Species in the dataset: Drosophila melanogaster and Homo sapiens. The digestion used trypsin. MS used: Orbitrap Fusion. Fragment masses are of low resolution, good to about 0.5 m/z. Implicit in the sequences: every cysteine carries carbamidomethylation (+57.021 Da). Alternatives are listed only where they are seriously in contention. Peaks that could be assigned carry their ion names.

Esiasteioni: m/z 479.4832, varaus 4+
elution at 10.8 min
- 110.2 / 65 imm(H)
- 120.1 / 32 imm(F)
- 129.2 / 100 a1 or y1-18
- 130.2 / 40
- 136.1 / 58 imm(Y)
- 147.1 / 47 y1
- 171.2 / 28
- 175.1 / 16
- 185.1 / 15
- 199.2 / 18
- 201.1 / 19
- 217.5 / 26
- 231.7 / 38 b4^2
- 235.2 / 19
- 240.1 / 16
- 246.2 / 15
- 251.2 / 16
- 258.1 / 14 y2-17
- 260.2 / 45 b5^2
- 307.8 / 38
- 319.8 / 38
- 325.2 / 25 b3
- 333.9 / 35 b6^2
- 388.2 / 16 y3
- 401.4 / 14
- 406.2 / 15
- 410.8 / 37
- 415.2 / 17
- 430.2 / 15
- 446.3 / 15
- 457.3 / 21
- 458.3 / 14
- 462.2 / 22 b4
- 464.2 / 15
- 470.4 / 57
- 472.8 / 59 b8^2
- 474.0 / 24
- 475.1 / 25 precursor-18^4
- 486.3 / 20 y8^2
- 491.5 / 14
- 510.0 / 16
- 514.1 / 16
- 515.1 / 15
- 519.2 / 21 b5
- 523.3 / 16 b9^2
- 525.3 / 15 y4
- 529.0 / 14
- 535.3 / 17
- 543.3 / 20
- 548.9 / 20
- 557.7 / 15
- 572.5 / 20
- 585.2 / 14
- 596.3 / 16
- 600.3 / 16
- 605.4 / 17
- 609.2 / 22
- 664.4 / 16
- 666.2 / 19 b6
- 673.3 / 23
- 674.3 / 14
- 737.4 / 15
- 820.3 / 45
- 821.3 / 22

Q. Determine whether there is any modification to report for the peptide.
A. Modifications to report: none.

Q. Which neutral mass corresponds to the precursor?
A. 1913.904 Da, calculated as (m/z − 1.00728) × 4.

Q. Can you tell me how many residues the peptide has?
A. Peptide length = 16 residues.

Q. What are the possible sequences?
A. RPAHGFYDTSEEHLQK (99%)

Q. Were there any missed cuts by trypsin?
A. No missed cleavages.

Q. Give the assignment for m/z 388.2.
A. The ion observed at m/z 388.2 is y3. It represents the last 3 residues (LQK), charge 1+.

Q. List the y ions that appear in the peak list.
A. y1, y3, y4 and y8.